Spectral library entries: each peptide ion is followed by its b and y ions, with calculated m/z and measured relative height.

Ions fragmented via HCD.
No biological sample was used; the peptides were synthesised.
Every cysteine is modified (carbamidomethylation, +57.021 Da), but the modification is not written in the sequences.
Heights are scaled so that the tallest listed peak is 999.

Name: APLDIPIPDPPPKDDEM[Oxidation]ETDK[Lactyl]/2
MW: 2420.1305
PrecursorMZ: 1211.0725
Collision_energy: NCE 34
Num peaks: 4
169.097 272 b2
219.134 195 y1
397.208 999 b4
1489.636 611 y12

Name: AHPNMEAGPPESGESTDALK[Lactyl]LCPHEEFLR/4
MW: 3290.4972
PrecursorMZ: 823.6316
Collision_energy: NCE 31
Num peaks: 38
105.055 14 b2^2+
175.119 333 y1
209.103 346 b2
288.203 154 y2
306.156 19 b3
340.645 40 b6^2+
376.163 8 b7^2+
404.674 122 b8^2+
415.711 104 y6^2+
420.199 63 b4
435.271 35 y3
453.200 244 b9^2+
464.238 20 y7^2+
501.727 85 b10^2+
505.266 63 y11^3+
551.240 121 b5
564.314 211 y4
600.795 22 y9^2+
609.764 37 b12^2+
680.282 201 b6
693.357 123 y5
746.312 8 b15^2+
751.319 196 b7
796.836 27 b16^2+
808.341 999 b8
821.370 60 b23^3+
830.416 229 y6
847.736 151 y22^3+
854.349 14 b17^2+
905.393 188 b9
927.468 706 y7
946.410 25 b19^2+
1037.499 50 y17^2+
1131.489 39 b11
1218.521 56 b12
1231.552 12 b23^2+
1271.100 25 y22^2+
1404.585 7 b14

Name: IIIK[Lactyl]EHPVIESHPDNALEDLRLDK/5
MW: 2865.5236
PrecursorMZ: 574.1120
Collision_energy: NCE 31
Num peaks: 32
147.113 999 y1
227.175 510 b2
322.708 477 y5^2+
340.259 25 b3
375.224 80 y3
380.222 84 y6^2+
444.743 56 y7^2+
466.912 185 y12^3+
490.277 34 b12^3+
531.325 132 y4
541.609 157 y14^3+
622.318 134 y16^3+
644.409 136 y5
669.418 25 b5
687.692 199 y18^3+
699.865 564 y12^2+
733.378 124 y19^3+
759.436 65 y6
768.394 140 y13^2+
776.392 290 y20^3+
806.477 17 b6
811.910 97 y14^2+
843.098 493 y21^3+
876.432 81 y15^2+
880.792 52 y22^3+
888.479 268 y7
903.530 7 b7
932.974 52 y16^2+
933.491 34 b16^2+
1031.034 123 y18^2+
1072.600 13 y9
1186.643 18 y10